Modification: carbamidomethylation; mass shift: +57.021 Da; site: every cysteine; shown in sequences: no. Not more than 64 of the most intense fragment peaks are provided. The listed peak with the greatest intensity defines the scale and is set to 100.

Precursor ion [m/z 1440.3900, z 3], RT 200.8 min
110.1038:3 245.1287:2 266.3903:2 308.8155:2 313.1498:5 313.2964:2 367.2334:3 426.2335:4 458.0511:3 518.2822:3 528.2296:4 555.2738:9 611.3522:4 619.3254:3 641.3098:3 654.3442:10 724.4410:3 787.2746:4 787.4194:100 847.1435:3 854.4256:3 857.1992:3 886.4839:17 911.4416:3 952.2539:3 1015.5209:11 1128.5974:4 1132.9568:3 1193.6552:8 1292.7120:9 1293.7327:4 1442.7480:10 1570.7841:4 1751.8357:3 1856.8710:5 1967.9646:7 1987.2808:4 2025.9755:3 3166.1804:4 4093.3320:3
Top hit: PFPGLVINNQLVDQSESEGPVIQESAEPSQ[Deamidated]LEVPATEEIK
Match confidence: weak, 60%
Close rivals: PFPGLVINNQLVDQSESEGPVIQESAEPSQLEVPATEEIK picked at isotope +1 (very weak, 15%); PFPGLVINNQLVDQSESEGPVIQ[Deamidated]ESAEPSQLEVPATEEIK (very weak, 5%); PFPGLVINNQLVDQ[Deamidated]SESEGPVIQESAEPSQLEVPATEEIK (very weak, 5%)
Protein: General transcription factor II-I (GTF2I, P78347) | Residues: 943-982 | Neutral mass: 4318.148 Da
What each peak is (best match): 518.28 = y4; 619.33 = y5 +T; 787.42 = y7 +PA; 886.48 = y8 +V; 1015.52 = y9 +E; 1128.60 = y10 +L; 1570.78 = y14; 245.13 = b2 +PF; 611.35 = b6; 724.44 = b7 +I; 1193.66 = b11; 1292.71 = b12 +V; 1967.96 = b18; 367.23 = int PGLV; 528.23 = int PATEE; 641.31 = int PATEEI; 654.34 = int PVIQES

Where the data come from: The sample was taken from Homo sapiens. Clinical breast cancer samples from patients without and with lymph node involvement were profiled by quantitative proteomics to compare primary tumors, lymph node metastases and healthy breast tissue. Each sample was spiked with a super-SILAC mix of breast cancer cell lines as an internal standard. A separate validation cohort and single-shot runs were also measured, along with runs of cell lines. The sample: strain: MCF7; material: cell line. The proteins underwent trypsin digestion. Fragmentation = HCD.